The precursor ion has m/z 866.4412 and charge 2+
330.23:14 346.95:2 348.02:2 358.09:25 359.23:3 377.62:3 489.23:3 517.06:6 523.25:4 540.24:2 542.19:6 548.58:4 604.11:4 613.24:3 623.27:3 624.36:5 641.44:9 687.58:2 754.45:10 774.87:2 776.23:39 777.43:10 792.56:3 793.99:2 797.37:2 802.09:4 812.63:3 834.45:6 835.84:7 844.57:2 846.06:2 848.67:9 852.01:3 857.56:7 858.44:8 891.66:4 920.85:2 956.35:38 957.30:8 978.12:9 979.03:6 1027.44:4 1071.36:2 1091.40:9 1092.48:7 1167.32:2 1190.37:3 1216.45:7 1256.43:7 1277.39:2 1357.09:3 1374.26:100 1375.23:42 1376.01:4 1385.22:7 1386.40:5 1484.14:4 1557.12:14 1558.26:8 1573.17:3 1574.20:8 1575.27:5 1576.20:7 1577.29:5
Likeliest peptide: [TMT6plex]-QPSVISDASAAEGDR - 99%
PTMs: a TMT 6/10/11-plex tag on the N-terminus
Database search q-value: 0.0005
Neutral mass: 1730.868 Da
Annotated peaks:
| m/z | ion |
|---|---|
| 330.23 | a(1) |
| 346.95 | y(3) |
| 358.09 | b(1) |
| 359.23 | b(1) 13C |
| 542.19 | b(3) |
| 613.24 | a(4) |
| 623.27 | b(4)-H2O |
| 624.36 | b(4)-NH3 |
| 641.44 | b(4) |
| 754.45 | b(5) |
| 776.23 | y(8) |
| 956.35 | b(7) |
| 957.30 | b(7) 13C |
| 978.12 | y(10) |
| 979.03 | y(10) 13C |
| 1027.44 | b(8) |
| 1091.40 | y(11) |
| 1092.48 | y(11) 13C |
| 1190.37 | y(12) |
| 1256.43 | b(11) |
| 1277.39 | y(13) |
| 1374.26 | y(14) |
| 1375.23 | y(14) 13C |

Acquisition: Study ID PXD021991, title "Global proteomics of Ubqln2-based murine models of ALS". Species listed for the study: Homo sapiens and Mus musculus. The sample: material: hippocampus; tmt channels: Ubqln2 knockout and wild type littermates mixed; method: TMT10-plex SPS-MS3, Orbitrap Fusion; fraction: 7. The proteins were cleaved with trypsin. Fragmentation mode: CID. Expect fragment mass errors of up to 0.5 m/z.